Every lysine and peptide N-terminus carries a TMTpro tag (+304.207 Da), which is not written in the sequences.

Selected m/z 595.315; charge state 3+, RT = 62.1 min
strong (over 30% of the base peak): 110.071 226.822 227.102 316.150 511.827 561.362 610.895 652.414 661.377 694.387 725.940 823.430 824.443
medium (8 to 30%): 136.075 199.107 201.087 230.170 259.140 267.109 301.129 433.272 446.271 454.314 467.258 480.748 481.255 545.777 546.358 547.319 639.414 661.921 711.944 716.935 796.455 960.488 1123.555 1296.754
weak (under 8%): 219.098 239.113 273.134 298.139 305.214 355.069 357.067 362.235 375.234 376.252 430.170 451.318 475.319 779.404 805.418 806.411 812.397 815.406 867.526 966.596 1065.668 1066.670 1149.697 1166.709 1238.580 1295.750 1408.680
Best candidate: AGLDYHEFTAVTR (0.99)
Theoretical neutral mass: 1782.9225 Da
Intensity explained: 46%
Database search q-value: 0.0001
Observed mass: 1782.923 Da
Peak assignments: immonium H 110.071, immonium Y 136.075, internal-HE-CO 239.113, y2-NH3 259.140, internal-HE 267.109, internal-YH-CO 273.134, internal-YH 301.129, whole tag 305.214, y3 375.234, b1 376.252, internal-YHE 430.170, b2 433.272, y4 446.271, y8^2+ 480.748, b6^2+ 481.255, b7^2+ 545.777, b3 546.358, y5 547.319, b4 661.377, y6 694.387, a5 796.455, b12^2+ 805.418, y7-NH3 806.411, y7 823.430, b5 824.443, y8 960.488, y9 1123.555, y10 1238.580, y12 1408.680

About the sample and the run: Cleavage enzyme: trypsin. Instrument | Orbitrap Fusion Lumos.